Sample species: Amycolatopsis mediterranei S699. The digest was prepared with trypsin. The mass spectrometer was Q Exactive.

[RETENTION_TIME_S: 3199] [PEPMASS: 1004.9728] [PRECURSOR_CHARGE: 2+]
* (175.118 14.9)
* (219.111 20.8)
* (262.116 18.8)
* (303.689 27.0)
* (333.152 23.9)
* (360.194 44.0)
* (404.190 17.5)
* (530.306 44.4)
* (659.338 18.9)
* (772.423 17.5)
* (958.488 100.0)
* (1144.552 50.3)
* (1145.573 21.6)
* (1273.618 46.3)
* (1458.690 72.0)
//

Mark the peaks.
m/z 175.12: y1 +R
m/z 360.19: y3 +AN
m/z 530.31: y5 +GI
m/z 659.34: y6 +E
m/z 772.42: y7 +L
m/z 958.49: y9 +GE
m/z 1144.55: y10 +W
m/z 1273.62: y11 +E
m/z 1458.69: y13 +GQ
m/z 219.11: b2 +FA
m/z 262.12: int(FN)
m/z 333.15: int(AFN)
m/z 404.19: int(AFNA)

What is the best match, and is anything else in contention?
FAFNAGQEWGELEGIANR
Certainty: 90%
Alternative assignments: none found

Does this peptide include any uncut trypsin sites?
Zero.

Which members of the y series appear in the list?
y1, y3, y5, y6, y7, y9, y10, y11 and y13.